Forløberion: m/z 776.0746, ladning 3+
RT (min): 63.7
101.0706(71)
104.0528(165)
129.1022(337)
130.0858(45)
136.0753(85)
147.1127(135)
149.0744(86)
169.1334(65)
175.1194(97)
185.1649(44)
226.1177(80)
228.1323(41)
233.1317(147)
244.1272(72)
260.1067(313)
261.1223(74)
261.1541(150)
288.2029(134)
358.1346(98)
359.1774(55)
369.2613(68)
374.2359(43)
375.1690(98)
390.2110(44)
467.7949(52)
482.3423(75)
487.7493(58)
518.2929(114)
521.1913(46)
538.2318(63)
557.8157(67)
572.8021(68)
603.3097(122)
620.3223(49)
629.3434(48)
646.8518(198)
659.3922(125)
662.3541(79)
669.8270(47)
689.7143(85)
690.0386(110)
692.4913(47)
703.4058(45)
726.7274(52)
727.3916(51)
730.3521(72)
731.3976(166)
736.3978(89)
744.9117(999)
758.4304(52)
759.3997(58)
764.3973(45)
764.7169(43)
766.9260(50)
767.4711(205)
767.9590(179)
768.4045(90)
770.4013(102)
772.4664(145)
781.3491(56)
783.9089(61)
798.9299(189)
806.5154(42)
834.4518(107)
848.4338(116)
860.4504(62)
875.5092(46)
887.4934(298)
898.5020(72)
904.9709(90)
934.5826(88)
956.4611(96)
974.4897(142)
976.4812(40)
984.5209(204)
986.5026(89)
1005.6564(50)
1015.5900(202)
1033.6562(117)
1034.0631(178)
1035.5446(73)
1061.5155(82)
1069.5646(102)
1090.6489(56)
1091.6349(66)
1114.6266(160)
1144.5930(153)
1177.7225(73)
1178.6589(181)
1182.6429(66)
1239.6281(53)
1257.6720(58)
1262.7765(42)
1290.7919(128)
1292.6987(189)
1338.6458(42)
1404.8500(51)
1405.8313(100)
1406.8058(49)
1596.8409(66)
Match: MQVGDKAPEILGINEKGEEIR
ID confidence: 99%
Runners-up: none found
Modified residues: none
Molecular formula: C99H168N28O34S
Error: +0.9 ppm
Matched intensity: 28%
Bonds covered: 15 of 20
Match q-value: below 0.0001
Protein match: thioredoxin-dependent peroxiredoxin (DWX27_03315, A0A412PG88)
Organism: Bacteroides intestinalis
Fragment annotation:
175.1194: y1
288.2029: y2
603.3097: y5
731.3976: y6
860.4504: y7
974.4897: y8
487.7493: y8^2
1144.5930: y10
572.8021: y10^2
1257.6720: y11
629.3434: y11^2
1596.8409: y14
798.9299: y14^2
834.4518: y15^2
898.5020: y16^2
984.5209: y18^2
1034.0631: y19^2
260.1067: b2
359.1774: b3
730.3521: b7
956.4611: b9
1239.6281: b12
620.3223: b12^2
1069.5646: y9-18
770.4013: p-17^3
101.0706: Imm-Q
104.0528: Imm-M
Apparently also in the isolation window: M[Oxidation]INYKDLGLVNTR, 2+, precursor 776.91. Ions: b3 375.1690, y3 390.2110, b4 538.2318, y7 772.4664, b6 781.3491, y8 887.4934, y9 1015.5900, y10 1178.6589, y11 1292.6987

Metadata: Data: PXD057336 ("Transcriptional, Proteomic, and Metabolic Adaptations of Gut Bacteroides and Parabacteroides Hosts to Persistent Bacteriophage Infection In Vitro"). Proteins were subjected to digestion with trypsin. Recorded with HCD fragmentation (instrument: Orbitrap Exploris 480).